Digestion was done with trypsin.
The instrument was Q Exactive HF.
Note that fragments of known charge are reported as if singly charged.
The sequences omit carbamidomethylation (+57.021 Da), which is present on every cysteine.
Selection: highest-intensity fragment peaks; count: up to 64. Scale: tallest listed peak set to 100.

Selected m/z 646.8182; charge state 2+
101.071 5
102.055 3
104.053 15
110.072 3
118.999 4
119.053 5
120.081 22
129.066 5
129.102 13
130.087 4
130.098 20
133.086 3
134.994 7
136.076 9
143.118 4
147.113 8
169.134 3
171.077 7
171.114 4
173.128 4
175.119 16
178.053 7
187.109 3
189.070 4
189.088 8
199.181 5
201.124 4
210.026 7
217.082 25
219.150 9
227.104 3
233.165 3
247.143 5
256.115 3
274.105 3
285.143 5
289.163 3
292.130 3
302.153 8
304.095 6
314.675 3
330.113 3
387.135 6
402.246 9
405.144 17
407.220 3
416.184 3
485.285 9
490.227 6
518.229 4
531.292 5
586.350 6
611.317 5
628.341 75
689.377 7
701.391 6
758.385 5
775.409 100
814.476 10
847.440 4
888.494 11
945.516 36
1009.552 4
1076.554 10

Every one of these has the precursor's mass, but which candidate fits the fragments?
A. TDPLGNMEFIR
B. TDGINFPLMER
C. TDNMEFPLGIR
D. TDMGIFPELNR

Final answer: D, TDMGIFPELNR.

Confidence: very high, 99%
Peaks accounted for:
102.055: E immonium
104.053: M immonium
120.081: F immonium
143.118: int(GI-CO)
171.114: int(GI)
175.119: y1
189.070: int(MG)
189.088: a2
217.082: b2
227.104: int(PE)
289.163: y2
302.153: int(MGI)
304.095: int(DMG)
314.675: y5++
330.113: b3-H2O
387.135: b4-H2O
402.246: y3
405.144: b4
518.229: b5
531.292: y4
611.317: y5-NH3
628.341: y5
758.385: y6-NH3
775.409: y6
888.494: y7
945.516: y8
1076.554: y9